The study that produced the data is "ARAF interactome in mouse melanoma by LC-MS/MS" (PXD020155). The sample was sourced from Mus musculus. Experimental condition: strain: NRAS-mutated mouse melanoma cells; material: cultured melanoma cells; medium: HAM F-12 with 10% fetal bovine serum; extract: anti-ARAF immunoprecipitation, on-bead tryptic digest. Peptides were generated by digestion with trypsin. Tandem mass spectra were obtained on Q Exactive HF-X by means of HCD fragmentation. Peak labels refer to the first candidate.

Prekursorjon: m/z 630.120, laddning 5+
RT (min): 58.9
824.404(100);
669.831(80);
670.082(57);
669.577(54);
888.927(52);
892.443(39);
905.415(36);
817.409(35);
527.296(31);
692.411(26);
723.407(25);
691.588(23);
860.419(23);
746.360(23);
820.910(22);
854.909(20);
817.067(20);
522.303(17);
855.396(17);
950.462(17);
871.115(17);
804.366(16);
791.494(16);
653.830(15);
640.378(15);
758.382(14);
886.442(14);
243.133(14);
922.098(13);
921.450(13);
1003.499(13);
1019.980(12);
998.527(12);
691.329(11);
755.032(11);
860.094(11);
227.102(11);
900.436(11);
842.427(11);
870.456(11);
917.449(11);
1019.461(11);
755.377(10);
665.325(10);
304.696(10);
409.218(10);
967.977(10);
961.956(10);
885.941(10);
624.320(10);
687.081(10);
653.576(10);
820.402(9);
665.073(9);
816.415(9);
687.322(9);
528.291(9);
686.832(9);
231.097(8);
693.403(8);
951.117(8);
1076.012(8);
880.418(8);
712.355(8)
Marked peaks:
ion	m/z
y3	409.218
y4	522.303
y6	692.411
y12++	723.407
y16++	917.449
y17++	967.977
y18++	1003.499
y22+++	817.067
y23+++	860.094
y24+++	892.443
y25+++	921.450
y26+++	950.462
b20+++	691.329
y22+++ 13C	817.409
Top candidate: ALLSSPEGEEKATSDADLKEHM[Oxidation]VGIIFSR
Est. probability: 90%
Competing matches: none
Modified residues: oxidation on M22; Elemental formula: C135H220N36O48S; Calculated monoisotopic mass: 3145.5601 Da; Bond coverage: 13 of 28; Precursor neutral mass: 3145.564 Da